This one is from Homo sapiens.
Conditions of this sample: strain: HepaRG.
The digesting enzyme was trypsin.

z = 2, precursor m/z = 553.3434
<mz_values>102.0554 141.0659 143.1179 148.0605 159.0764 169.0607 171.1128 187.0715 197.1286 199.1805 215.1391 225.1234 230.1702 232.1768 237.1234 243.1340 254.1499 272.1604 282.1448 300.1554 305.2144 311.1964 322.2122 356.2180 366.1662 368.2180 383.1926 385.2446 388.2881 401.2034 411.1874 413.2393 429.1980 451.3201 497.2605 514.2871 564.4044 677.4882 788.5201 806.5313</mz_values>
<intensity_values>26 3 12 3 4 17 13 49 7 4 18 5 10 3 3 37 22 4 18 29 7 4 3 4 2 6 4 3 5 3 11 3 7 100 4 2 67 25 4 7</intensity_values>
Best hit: EGLELLK(tmtpro)
ID confidence: 0.98
Calculated monoisotopic mass: 1104.6715 Da; Precursor mass error: +0.7 ppm; Cleavages seen: 5 of 6
What each peak is: {"y1": 451.3201, "y2": 564.4044, "b2": 187.0715, "int(LE)": 243.1340, "b3": 300.1554, "a1": 102.0554, "y3": 677.4882, "b3-H2O": 282.1448, "int(LE-CO)": 215.1391, "b2-H2O": 169.0607, "int(GL)": 171.1128, "int(GL-CO)": 143.1179, "b4-H2O": 411.1874, "y4": 806.5313, "whole tag": 305.2144, "b4": 429.1980, "int(LE-H2O)": 225.1234, "a3": 272.1604, "y4-H2O": 788.5201, "a2": 159.0764, "int(LEL)": 356.2180, "a4": 401.2034, "int(GLEL)": 413.2393}